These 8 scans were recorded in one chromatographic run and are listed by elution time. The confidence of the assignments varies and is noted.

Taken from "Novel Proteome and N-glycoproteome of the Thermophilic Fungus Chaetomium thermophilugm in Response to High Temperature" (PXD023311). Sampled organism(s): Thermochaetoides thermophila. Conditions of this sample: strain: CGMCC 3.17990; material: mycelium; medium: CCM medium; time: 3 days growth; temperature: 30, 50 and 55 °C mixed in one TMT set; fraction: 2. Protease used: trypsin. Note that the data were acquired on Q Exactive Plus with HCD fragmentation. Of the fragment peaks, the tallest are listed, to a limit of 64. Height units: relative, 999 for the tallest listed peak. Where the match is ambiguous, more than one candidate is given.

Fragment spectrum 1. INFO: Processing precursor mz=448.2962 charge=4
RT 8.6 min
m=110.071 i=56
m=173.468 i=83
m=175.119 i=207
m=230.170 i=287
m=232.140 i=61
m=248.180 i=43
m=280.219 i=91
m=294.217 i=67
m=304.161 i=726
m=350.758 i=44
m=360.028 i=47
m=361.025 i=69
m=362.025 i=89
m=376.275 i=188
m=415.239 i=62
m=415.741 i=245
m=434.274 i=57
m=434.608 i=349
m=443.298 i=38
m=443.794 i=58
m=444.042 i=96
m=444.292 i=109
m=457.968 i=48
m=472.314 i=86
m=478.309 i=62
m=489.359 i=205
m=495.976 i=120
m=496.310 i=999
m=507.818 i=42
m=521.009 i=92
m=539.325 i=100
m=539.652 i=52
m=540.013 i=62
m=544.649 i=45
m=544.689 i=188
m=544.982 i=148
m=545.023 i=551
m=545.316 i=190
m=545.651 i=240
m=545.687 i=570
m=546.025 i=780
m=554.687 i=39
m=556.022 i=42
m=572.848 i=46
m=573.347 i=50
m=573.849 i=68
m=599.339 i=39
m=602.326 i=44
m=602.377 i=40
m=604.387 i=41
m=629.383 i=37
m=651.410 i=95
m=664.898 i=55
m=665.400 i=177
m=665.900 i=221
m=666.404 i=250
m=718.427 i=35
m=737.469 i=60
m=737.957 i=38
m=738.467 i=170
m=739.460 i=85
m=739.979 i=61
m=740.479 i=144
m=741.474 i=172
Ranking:
1. [TMT6plex]-K[TMT6plex]K[TMT6plex]QNDIK[TMT6plex], 85%
Modifications: a TMT 6/10/11-plex tag on the N-terminus, a TMT 6/10/11-plex tag on K1, a TMT 6/10/11-plex tag on K2 and a TMT 6/10/11-plex tag on K7; Residues the ladder does not order: K2-Q3
Peak assignments:
m/z 230.17: intact tag
m/z 294.22: b1++
m/z 376.28: y1
m/z 434.61: b5+++
m/z 443.79: precursor-H2O++++
m/z 444.04: precursor-NH3++++
m/z 444.29: precursor-NH3++++ 13C
m/z 489.36: y2
m/z 602.38: y6++
m/z 604.39: y3
m/z 651.41: b5++
m/z 718.43: y4

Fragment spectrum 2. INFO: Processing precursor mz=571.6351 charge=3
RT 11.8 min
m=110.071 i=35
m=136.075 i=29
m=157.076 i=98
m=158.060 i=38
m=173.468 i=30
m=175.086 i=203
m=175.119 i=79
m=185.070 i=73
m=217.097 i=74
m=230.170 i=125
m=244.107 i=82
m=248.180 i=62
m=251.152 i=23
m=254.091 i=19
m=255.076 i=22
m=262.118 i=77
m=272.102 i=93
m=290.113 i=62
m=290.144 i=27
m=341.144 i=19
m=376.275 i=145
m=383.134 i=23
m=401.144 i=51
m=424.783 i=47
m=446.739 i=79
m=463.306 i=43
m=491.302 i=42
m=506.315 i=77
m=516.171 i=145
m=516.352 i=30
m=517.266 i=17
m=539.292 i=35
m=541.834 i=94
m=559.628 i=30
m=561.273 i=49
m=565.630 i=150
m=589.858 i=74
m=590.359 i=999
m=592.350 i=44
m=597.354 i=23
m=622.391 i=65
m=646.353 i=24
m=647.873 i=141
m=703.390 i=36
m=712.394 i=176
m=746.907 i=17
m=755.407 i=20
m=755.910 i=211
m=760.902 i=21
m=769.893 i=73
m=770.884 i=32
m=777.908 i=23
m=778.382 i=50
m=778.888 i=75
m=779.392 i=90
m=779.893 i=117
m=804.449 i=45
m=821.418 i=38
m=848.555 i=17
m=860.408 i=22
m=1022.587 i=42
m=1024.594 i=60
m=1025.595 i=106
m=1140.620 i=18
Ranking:
1. [TMT6plex]-RDLYDNDESK[TMT6plex], 55%
Peak assignments:
m/z 136.08: imm. Y
m/z 230.17: intact tag
m/z 251.15: b2++
m/z 376.28: y1
m/z 446.74: b5++
m/z 463.31: y2
m/z 561.27: b7++
m/z 565.63: precursor-H2O+++
m/z 592.35: y3
m/z 597.35: b3-NH3
m/z 821.42: y5

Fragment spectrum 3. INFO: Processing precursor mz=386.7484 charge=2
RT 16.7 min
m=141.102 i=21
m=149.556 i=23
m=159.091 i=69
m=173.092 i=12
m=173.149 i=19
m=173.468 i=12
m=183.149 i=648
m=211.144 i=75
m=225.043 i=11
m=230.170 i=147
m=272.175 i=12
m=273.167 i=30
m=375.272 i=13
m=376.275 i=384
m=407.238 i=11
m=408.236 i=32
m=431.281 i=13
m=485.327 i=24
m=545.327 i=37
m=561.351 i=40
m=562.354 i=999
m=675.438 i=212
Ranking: no peptide assigned

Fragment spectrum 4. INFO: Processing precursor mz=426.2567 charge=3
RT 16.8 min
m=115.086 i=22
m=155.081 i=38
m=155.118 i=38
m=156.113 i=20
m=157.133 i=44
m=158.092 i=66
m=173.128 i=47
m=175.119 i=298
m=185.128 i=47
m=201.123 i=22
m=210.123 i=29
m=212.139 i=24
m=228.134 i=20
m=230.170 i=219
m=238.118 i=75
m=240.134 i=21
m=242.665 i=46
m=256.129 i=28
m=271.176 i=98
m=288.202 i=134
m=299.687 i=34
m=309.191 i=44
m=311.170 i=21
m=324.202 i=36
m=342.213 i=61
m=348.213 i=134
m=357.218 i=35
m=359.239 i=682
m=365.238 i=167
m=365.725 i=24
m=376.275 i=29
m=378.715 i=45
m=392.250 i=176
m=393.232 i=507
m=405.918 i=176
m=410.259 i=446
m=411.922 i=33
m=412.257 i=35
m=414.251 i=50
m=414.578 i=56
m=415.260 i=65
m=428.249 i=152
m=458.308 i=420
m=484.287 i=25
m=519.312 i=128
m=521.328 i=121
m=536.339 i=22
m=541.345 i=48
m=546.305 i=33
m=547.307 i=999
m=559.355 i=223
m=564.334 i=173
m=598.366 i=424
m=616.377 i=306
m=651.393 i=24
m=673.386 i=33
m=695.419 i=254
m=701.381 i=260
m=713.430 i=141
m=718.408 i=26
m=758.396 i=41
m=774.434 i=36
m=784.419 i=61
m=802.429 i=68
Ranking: not identified

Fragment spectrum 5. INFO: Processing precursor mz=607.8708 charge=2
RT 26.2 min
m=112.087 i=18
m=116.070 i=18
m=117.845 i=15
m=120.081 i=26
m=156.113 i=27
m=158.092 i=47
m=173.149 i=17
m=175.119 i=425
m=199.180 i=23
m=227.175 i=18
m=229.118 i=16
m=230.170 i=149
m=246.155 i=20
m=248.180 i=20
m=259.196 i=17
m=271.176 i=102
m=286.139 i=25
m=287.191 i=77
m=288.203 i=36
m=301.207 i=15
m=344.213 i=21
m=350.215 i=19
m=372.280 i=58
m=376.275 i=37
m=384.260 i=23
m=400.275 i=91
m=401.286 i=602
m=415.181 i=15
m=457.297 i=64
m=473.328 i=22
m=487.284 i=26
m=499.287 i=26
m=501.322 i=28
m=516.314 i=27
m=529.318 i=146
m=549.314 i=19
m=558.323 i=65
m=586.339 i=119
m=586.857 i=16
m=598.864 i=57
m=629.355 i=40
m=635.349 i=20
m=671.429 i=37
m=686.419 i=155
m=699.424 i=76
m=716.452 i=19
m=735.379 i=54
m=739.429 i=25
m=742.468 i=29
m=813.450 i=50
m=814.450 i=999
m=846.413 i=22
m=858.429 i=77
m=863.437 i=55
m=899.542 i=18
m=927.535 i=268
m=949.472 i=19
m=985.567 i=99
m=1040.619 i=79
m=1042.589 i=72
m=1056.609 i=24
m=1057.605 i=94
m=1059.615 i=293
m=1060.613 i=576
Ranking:
1. [TMT6plex]-GIEGLDIIR, 98%
Modifications: a TMT 6/10/11-plex tag on the N-terminus; Residues the ladder does not order: none
Peak assignments:
m/z 112.09: imm. R-NH3
m/z 158.09: y1-NH3
m/z 175.12: y1
m/z 199.18: int. II-CO
m/z 227.18: int. II
m/z 229.12: int. LD
m/z 230.17: intact tag
m/z 259.20: a1
m/z 271.18: y2-NH3
m/z 286.14: int. GLD
m/z 287.19: b1
m/z 288.20: y2
m/z 372.28: a2
m/z 384.26: y3-NH3
m/z 400.28: b2
m/z 401.29: y3
m/z 415.18: int. EGLD
m/z 499.29: y4-NH3
m/z 501.32: a3
m/z 516.31: y4
m/z 529.32: b3
m/z 586.34: b4
m/z 598.86: precursor-H2O++
m/z 671.43: a5
m/z 686.42: y6
m/z 699.42: b5
m/z 814.45: b6
m/z 899.54: a7
m/z 927.54: b7
m/z 1040.62: b8

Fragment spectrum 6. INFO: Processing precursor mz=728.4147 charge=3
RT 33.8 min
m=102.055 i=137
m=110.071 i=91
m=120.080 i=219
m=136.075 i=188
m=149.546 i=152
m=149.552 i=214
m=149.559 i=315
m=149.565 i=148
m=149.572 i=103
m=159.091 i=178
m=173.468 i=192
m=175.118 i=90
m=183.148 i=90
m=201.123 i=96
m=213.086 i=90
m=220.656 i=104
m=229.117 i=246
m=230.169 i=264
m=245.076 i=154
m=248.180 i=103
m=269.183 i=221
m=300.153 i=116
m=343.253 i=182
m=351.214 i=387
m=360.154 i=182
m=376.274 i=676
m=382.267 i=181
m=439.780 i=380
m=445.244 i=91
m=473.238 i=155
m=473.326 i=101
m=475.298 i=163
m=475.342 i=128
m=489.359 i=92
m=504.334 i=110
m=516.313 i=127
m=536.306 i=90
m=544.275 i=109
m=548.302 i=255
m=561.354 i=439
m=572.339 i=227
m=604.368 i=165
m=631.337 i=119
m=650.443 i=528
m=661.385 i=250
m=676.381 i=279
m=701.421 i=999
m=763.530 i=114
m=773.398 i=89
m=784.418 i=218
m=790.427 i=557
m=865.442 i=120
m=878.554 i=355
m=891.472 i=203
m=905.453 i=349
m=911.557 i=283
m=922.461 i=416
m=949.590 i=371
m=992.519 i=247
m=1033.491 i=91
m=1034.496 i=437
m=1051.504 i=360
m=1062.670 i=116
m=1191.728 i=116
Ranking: no reliable match

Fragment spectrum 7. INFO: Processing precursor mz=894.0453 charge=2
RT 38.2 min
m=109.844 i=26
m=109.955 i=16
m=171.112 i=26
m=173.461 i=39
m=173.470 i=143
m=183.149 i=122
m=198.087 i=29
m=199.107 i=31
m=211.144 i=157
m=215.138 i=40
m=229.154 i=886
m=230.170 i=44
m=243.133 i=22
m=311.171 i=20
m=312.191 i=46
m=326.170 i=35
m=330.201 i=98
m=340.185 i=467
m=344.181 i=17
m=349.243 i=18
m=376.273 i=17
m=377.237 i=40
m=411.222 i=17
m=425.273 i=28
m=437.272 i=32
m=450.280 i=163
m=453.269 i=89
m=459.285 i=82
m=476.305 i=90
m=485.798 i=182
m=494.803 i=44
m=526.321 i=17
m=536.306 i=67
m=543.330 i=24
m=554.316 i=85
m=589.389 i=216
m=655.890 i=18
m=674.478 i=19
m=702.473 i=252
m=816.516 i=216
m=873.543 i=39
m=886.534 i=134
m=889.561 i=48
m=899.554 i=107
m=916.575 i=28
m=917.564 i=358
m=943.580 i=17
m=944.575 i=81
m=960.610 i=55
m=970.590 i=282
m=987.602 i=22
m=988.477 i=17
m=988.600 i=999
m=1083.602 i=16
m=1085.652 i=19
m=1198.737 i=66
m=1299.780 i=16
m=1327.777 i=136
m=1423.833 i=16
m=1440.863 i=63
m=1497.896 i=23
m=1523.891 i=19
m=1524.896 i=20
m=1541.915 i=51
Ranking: unassigned

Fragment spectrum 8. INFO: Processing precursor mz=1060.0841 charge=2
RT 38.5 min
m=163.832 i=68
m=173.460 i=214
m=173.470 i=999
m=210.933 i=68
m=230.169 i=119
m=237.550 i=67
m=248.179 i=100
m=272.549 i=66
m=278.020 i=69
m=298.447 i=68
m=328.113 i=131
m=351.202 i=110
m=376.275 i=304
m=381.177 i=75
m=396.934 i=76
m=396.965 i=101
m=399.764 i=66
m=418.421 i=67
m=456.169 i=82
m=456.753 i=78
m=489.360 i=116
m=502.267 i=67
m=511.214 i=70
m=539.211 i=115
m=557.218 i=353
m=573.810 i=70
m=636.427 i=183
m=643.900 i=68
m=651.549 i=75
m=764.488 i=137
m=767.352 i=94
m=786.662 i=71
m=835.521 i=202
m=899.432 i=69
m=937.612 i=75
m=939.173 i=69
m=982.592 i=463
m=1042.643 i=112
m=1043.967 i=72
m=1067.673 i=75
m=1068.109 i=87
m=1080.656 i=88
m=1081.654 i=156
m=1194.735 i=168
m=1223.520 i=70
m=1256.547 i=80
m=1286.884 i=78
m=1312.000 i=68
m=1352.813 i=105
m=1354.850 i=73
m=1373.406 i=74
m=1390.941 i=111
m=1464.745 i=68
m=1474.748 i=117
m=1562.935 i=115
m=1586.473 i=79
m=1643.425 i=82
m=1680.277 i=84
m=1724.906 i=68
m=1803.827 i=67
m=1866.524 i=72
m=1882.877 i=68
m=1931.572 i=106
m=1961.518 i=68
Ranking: unknown